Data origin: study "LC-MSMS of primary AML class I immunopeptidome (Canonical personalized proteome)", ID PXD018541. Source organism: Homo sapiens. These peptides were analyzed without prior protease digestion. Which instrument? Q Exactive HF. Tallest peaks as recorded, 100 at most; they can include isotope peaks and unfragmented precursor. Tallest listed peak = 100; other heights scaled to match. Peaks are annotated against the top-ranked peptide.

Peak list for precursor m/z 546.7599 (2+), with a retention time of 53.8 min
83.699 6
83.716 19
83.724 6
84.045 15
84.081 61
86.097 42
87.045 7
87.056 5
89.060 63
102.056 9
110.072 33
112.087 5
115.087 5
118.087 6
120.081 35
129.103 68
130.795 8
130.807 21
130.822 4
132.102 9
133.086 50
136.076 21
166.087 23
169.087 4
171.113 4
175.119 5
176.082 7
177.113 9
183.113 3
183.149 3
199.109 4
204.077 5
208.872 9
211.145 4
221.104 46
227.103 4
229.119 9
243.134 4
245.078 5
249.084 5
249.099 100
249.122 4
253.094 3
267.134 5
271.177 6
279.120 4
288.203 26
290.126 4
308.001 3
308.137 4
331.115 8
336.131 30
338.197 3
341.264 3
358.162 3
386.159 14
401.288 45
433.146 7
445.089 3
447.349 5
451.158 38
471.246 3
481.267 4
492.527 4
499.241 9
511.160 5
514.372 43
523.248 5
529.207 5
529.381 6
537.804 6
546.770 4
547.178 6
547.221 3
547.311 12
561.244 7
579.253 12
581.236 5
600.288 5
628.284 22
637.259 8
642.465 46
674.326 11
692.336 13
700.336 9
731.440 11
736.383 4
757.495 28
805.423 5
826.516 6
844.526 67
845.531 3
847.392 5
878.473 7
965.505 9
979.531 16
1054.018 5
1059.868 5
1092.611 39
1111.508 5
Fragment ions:
* 84.05 = a1
* 86.10 = L/I immonium
* 102.06 = E immonium
* 110.07 = H immonium
* 120.08 = F immonium
* 166.09 = y1
* 221.10 = a2
* 249.10 = b2
* 249.12 = y2-H2O
* 267.13 = y2
* 358.16 = a3
* 386.16 = b3
* 471.25 = a4
* 499.24 = b4
* 600.29 = a5
* 628.28 = b5
Leading candidate: [-17.0265]-QHHLEPTTF [firm, 98%]
Mods: cyclisation to pyroglutamate on the N-terminus | Monoisotopic mass: 1091.5036 Da | Precursor mass error: +1.5 ppm | Share of listed intensity explained: 26% | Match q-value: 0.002 | Protein match: Ral GTPase-activating protein subunit alpha-1 (RALGAPA1, Q6GYQ0) | Protein positions: 2006-2014 | Protein's organism: Homo sapiens | Residues whose order the peaks leave open: Q1-H2, P6-T7